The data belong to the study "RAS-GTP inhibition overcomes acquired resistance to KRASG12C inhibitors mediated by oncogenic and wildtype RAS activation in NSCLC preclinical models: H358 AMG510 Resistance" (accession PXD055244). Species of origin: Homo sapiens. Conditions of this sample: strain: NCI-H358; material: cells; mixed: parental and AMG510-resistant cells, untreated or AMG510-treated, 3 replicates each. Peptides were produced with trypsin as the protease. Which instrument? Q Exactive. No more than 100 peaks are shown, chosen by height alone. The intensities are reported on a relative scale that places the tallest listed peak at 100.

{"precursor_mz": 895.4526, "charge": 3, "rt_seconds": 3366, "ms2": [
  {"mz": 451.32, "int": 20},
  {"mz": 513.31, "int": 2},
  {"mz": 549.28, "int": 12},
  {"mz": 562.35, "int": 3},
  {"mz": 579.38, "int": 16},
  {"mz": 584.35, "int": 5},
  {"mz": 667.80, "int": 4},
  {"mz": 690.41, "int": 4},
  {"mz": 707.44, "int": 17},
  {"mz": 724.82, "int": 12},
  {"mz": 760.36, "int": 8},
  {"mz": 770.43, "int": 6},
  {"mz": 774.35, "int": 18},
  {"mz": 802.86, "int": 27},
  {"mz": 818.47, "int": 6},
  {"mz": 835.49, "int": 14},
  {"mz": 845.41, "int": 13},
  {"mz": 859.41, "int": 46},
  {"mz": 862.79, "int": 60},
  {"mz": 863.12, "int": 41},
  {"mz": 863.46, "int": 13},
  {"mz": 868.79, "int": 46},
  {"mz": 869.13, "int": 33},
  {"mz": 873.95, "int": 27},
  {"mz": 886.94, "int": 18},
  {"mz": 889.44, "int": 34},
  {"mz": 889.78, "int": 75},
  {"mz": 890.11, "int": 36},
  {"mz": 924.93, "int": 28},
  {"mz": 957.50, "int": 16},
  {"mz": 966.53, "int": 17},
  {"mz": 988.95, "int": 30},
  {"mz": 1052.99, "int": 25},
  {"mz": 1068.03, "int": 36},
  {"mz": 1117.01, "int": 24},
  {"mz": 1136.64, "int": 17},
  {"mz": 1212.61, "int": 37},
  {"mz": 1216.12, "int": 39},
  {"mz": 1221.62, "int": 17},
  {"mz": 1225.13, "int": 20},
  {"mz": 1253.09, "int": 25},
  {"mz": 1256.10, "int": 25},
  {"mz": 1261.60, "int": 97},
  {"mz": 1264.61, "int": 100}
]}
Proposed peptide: [TMTpro]-EDSARVY[Phospho]ENVGLMQQQK[TMTpro] isolated at M+1
Certainty: near certain, 99%
Chemical formula: C99[13C]14H186N27[15N]4O39PS
Cleavages seen: 10 of 16
Observed mass: 2683.336 Da (M+1 peak)
Order taken from the database: E1-D2, S3-E8
Annotation: 451.32 y1+, 549.28 b2+, 562.35 y2-NH3+, 579.38 y2+, 667.80 b8++, 690.41 y3-NH3+, 707.44 y3+, 724.82 b9++, 774.35 b10++, 802.86 b11++, 818.47 y4-NH3+, 835.49 y4+, 859.41 b12++, 889.44 p-NH3+++, 889.78 p-NH3+++ 13C, 890.11 p-NH3+++ 13C2, 924.93 b13++, 966.53 y5+, 988.95 b14++, 1052.99 b15++, 1068.03 y15++, 1117.01 b16++, 1136.64 y7+